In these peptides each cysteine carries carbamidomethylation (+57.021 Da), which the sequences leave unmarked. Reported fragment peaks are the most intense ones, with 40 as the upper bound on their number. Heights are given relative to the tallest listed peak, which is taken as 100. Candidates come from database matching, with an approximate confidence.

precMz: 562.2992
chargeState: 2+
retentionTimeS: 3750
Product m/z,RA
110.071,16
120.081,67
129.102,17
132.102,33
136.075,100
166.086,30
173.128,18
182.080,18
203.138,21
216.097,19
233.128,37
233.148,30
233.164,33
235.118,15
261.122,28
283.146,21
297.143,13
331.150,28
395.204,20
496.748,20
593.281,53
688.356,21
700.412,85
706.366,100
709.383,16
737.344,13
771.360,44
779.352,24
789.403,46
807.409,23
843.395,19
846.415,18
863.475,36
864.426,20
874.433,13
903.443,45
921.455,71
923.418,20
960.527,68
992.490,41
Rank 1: HPNPFLTNAL, firm
PTMs: none; Elemental formula: C52H78N14O14; Calculated monoisotopic mass: 1122.5822 Da; Precursor mass error: +1.5 ppm; Share of listed intensity explained: 48%; Cleavages seen: 6 of 9; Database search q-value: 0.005; Protein: Bromodomain adjacent to zinc finger domain protein 2B (BAZ2B, Q9UIF8); Neutral mass: 1122.584 Da
Fragment assignments: {"imm. H": 110.07, "imm. F": 120.08, "y1": 132.10, "y2": 203.14, "int(TN)": 216.10, "b2": 235.12, "b5++": 297.14, "b3-H2O": 331.15, "b7-H2O++": 395.20, "b9++": 496.75, "b5": 593.28, "b6-H2O": 688.36, "b6": 706.37, "b7-H2O": 789.40, "b7": 807.41, "b8-H2O": 903.44, "b8": 921.46, "b9": 992.49}

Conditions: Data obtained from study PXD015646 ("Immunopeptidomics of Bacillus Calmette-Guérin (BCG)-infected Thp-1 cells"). The sample: organism: Homo sapiens infected with Mycobacterium bovis BCG; strain: THP-1; material: macrophage-like cells (PMA-differentiated); treatment: infection with BCG-GFP; extract: HLA class I-bound peptides (W6/32 immunoprecipitation); fraction: pooled odd HPLC fractions. These peptides were analyzed without prior protease digestion. Note that the instrument was Orbitrap Fusion Lumos.